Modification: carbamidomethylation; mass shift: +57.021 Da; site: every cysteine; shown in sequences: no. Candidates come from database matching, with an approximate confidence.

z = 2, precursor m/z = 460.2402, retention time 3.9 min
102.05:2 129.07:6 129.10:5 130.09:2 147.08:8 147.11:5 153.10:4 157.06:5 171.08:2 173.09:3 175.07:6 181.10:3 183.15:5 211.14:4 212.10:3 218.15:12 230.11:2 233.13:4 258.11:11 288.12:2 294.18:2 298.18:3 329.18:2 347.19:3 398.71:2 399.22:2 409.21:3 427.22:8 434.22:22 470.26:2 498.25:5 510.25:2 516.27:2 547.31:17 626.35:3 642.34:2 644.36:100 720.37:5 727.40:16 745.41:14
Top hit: SSTPLSEAK, probability 0.99
Calculated mass: 918.4658 Da | Cleavages seen: 7 of 8 | Order taken from the database: none
Fragment ions: E immonium = 102.05 | y1-H2O = 129.10 | y1-NH3 = 130.09 | a2 = 147.08 | y1 = 147.11 | b2-H2O = 157.06 | b2 = 175.07 | internal PL-CO = 183.15 | internal PL = 211.14 | y2 = 218.15 | b3-H2O = 258.11 | internal SEA = 288.12 | internal PLS = 298.18 | y3-H2O = 329.18 | y3 = 347.19 | internal STPL = 399.22 | internal PLSE = 427.22 | y4 = 434.22 | internal PLSEA = 498.25 | y5 = 547.31 | y6-H2O = 626.35 | y6 = 644.36 | y7-H2O = 727.40 | y7 = 745.41

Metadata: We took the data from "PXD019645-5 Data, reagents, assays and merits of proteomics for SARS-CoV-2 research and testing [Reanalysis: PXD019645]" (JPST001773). Protease: trypsin. Spectra from Orbitrap Fusion Lumos.